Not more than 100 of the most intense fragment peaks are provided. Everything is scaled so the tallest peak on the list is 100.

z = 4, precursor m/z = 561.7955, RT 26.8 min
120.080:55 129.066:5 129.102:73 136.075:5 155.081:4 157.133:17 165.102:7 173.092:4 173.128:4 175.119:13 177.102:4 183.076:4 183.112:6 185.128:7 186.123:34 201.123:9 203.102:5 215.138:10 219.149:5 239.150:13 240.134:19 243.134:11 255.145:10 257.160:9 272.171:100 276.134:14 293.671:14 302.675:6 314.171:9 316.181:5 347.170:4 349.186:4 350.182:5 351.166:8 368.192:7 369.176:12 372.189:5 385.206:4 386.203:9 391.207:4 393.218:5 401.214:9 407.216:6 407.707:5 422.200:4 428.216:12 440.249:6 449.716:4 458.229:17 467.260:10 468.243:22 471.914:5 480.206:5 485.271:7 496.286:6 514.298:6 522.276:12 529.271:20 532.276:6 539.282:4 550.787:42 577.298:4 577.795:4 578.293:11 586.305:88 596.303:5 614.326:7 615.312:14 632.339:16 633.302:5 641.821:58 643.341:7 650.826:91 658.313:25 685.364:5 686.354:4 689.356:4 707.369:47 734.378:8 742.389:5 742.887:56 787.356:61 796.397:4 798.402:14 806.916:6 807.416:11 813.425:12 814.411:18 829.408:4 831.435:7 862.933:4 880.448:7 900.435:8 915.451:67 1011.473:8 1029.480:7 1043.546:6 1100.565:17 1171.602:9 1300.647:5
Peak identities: y1 (175.119); y2 (272.171); y3 (401.214); y4 (529.271); y5 (658.313); y6 (787.356); y7 (915.451); y7(2+) (458.229); y8 (1043.546); y8(2+) (522.276); y9 (1100.565); y9(2+) (550.787); y10 (1171.602); y10(2+) (586.305); y10(3+) (391.207); y11 (1300.647); y11(2+) (650.826); y12(2+) (707.369); y12(3+) (471.914); y13(2+) (742.887); y14(2+) (806.916); y15(2+) (880.448); b2 (257.160); b3 (386.203); b4 (485.271); b5 (632.339); b7 (831.435); y2-NH3 (255.145); y7-NH3(2+) (449.716); y10-H2O(2+) (577.298); y10-NH3(2+) (577.795); y11-H2O(2+) (641.821); y13-NH3(2+) (734.378); y14-NH3(2+) (798.402); b2-H2O (239.150); b2-NH3 (240.134); b2-H2O(2+) (120.080); b3-H2O (368.192); b3-NH3 (369.176); b4-H2O (467.260); b4-NH3 (468.243); b5-H2O (614.326); b6-H2O (742.389); b6-NH3(2+) (372.189); b7-H2O (813.425); b7-NH3 (814.411); b7-H2O(2+) (407.216); b7-NH3(2+) (407.707); int. AG (129.066); int. AL-CO (157.133); int. AL (185.128); int. GK (186.123); int. LE-CO (215.138); int. LE (243.134); int. FQ (276.134); int. ALE (314.171); int. FQA (347.170); int. ALEA (385.206); y14(2+) M+1 (807.416)
Putative peptide: QKEVFQALEAGKKEEQEPR (very strong)
Modified residues: none
Monoisotopic mass: 2243.1546 Da
Precursor mass error: -0.8 ppm
Cleavages seen: 17 of 18
Organism: Homo sapiens

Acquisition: Organism(s): Homo sapiens. Conditions of this sample: clinical group: histologically normal; time: fetal; material: heart; extract: basic reversed-phase peptide fractionation; method: basic reversed-phase fractionation, LTQ Orbitrap Elite; fraction: 26. The peptides come from proteins digested with trypsin. Fragment ions were generated by HCD.